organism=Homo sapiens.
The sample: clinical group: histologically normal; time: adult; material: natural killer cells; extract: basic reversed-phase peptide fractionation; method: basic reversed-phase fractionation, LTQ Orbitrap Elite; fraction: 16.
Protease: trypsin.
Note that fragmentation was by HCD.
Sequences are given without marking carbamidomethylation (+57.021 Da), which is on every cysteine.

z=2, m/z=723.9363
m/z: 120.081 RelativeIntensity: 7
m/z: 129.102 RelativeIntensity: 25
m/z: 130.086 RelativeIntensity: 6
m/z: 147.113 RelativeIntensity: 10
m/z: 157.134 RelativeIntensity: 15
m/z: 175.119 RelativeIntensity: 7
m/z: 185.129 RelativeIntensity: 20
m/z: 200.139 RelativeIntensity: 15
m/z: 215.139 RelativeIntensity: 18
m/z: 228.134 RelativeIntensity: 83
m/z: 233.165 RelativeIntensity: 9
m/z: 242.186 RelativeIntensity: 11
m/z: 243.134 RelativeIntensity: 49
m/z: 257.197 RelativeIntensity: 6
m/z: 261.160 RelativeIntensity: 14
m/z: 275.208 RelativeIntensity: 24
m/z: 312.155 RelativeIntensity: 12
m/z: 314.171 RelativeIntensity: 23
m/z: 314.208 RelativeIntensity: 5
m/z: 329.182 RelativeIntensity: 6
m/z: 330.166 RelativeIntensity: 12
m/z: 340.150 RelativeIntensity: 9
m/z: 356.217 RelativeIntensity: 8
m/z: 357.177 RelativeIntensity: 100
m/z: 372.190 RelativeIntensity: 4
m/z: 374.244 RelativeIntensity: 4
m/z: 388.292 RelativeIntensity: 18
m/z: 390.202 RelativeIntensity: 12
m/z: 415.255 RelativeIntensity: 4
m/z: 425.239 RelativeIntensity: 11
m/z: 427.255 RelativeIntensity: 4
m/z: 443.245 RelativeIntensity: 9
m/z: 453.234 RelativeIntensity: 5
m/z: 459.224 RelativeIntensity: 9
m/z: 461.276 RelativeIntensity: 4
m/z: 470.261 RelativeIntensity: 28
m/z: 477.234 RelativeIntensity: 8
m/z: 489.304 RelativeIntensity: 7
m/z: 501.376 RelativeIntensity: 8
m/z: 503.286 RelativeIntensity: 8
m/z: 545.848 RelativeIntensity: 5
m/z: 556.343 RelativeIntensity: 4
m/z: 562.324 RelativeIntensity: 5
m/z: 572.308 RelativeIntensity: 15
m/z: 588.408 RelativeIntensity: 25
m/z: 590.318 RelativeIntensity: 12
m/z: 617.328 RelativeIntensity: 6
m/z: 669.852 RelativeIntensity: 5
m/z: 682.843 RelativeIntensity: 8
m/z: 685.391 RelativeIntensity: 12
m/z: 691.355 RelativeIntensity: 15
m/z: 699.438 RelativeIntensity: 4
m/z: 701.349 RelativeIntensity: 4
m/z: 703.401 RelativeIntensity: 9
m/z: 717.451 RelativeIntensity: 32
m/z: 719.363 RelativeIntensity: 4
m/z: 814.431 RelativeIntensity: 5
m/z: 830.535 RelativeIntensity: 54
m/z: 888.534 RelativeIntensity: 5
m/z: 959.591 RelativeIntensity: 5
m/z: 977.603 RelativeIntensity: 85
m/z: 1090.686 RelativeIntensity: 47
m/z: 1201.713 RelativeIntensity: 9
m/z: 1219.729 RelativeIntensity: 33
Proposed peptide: (carb)-ALELFLESLLKK (confident, 99%)
Modified residues: carbamylation on the N-terminus; Elemental formula: C68H115N15O19; Calculated monoisotopic mass: 1445.8494 Da; From protein: Dr1-associated corepressor (DRAP1, Q14919); Protein positions: 41-52; Order not shown by the fragments: A1-L2
Ion assignments:
m/z: 120.081 RelativeIntensity: 7 ion: imm(F)
m/z: 129.102 RelativeIntensity: 25 ion: y1-H2O
m/z: 130.086 RelativeIntensity: 6 ion: y1-NH3
m/z: 147.113 RelativeIntensity: 10 ion: y1
m/z: 157.134 RelativeIntensity: 15 ion: ?
m/z: 175.119 RelativeIntensity: 7 ion: ?
m/z: 185.129 RelativeIntensity: 20 ion: ?
m/z: 200.139 RelativeIntensity: 15 ion: a2
m/z: 215.139 RelativeIntensity: 18 ion: internal LE-CO
m/z: 228.134 RelativeIntensity: 83 ion: b2
m/z: 233.165 RelativeIntensity: 9 ion: internal LF-CO
m/z: 242.186 RelativeIntensity: 11 ion: internal LK
m/z: 243.134 RelativeIntensity: 49 ion: internal LE
m/z: 257.197 RelativeIntensity: 6 ion: y2-H2O
m/z: 261.160 RelativeIntensity: 14 ion: internal LF
m/z: 275.208 RelativeIntensity: 24 ion: y2
m/z: 312.155 RelativeIntensity: 12 ion: internal LES-H2O
m/z: 314.171 RelativeIntensity: 23 ion: ?
m/z: 314.208 RelativeIntensity: 5 ion: internal SLL
m/z: 329.182 RelativeIntensity: 6 ion: a3
m/z: 330.166 RelativeIntensity: 12 ion: internal LES
m/z: 340.150 RelativeIntensity: 9 ion: ?
m/z: 356.217 RelativeIntensity: 8 ion: internal LEL
m/z: 357.177 RelativeIntensity: 100 ion: b3
m/z: 372.190 RelativeIntensity: 4 ion: internal ELF-H2O
m/z: 374.244 RelativeIntensity: 4 ion: internal LFL
m/z: 388.292 RelativeIntensity: 18 ion: y3
m/z: 390.202 RelativeIntensity: 12 ion: internal ELF
m/z: 415.255 RelativeIntensity: 4 ion: ?
m/z: 425.239 RelativeIntensity: 11 ion: ?
m/z: 427.255 RelativeIntensity: 4 ion: ?
m/z: 443.245 RelativeIntensity: 9 ion: ?
m/z: 453.234 RelativeIntensity: 5 ion: ?
m/z: 459.224 RelativeIntensity: 9 ion: ?
m/z: 461.276 RelativeIntensity: 4 ion: ?
m/z: 470.261 RelativeIntensity: 28 ion: b4
m/z: 477.234 RelativeIntensity: 8 ion: internal FLES
m/z: 489.304 RelativeIntensity: 7 ion: y8²⁺
m/z: 501.376 RelativeIntensity: 8 ion: y4
m/z: 503.286 RelativeIntensity: 8 ion: internal LELF
m/z: 545.848 RelativeIntensity: 5 ion: y9²⁺
m/z: 556.343 RelativeIntensity: 4 ion: ?
m/z: 562.324 RelativeIntensity: 5 ion: ?
m/z: 572.308 RelativeIntensity: 15 ion: ?
m/z: 588.408 RelativeIntensity: 25 ion: y5
m/z: 590.318 RelativeIntensity: 12 ion: ?
m/z: 617.328 RelativeIntensity: 6 ion: b5
m/z: 669.852 RelativeIntensity: 5 ion: ?
m/z: 682.843 RelativeIntensity: 8 ion: ?
m/z: 685.391 RelativeIntensity: 12 ion: ?
m/z: 691.355 RelativeIntensity: 15 ion: ?
m/z: 699.438 RelativeIntensity: 4 ion: y6-H2O
m/z: 701.349 RelativeIntensity: 4 ion: ?
m/z: 703.401 RelativeIntensity: 9 ion: ?
m/z: 717.451 RelativeIntensity: 32 ion: y6
m/z: 719.363 RelativeIntensity: 4 ion: ?
m/z: 814.431 RelativeIntensity: 5 ion: ?
m/z: 830.535 RelativeIntensity: 54 ion: y7
m/z: 888.534 RelativeIntensity: 5 ion: ?
m/z: 959.591 RelativeIntensity: 5 ion: y8-H2O
m/z: 977.603 RelativeIntensity: 85 ion: y8
m/z: 1090.686 RelativeIntensity: 47 ion: y9
m/z: 1201.713 RelativeIntensity: 9 ion: y10-H2O
m/z: 1219.729 RelativeIntensity: 33 ion: y10